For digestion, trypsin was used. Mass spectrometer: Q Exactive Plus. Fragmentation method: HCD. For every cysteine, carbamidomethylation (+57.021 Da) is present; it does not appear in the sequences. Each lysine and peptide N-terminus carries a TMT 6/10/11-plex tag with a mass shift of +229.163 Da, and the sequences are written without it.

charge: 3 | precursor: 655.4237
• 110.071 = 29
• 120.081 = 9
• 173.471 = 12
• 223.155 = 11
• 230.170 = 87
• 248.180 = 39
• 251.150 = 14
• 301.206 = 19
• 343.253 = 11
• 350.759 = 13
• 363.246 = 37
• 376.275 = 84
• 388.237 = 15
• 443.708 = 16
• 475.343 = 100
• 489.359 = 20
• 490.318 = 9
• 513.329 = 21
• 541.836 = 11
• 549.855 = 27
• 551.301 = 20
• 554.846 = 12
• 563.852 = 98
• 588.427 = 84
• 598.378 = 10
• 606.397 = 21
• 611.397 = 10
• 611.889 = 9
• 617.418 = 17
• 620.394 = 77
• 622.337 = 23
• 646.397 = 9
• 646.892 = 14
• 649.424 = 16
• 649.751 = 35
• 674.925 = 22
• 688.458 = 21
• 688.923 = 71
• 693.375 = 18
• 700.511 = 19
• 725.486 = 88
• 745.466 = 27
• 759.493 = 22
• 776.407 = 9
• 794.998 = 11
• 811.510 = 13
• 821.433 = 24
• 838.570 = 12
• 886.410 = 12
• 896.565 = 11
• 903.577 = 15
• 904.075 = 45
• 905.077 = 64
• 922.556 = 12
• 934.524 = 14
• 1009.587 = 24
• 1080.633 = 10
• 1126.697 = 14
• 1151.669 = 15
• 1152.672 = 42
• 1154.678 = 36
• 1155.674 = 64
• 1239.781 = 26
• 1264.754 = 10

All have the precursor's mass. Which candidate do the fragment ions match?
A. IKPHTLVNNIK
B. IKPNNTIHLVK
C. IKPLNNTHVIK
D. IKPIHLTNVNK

Candidate B, IKPNNTIHLVK.

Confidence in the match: 0.99
Peak identities: 110.071 imm(H) | 223.155 int. IH-CO | 230.170 whole tag | 251.150 int. IH | 343.253 b1 | 350.759 b2^2 | 363.246 y4^2 | 376.275 y1 | 475.343 y2 | 513.329 b5^2 | 554.846 b6-H2O^2 | 563.852 b6^2 | 588.427 y3 | 620.394 b7^2 | 649.424 parent-H2O^3 | 649.751 parent-NH3^3 | 688.923 b8^2 | 700.511 b2 | 725.486 y4 | 745.466 b9^2 | 794.998 b10^2 | 811.510 y10^2 | 838.570 y5 | 1126.697 b6 | 1239.781 b7 | 1264.754 y9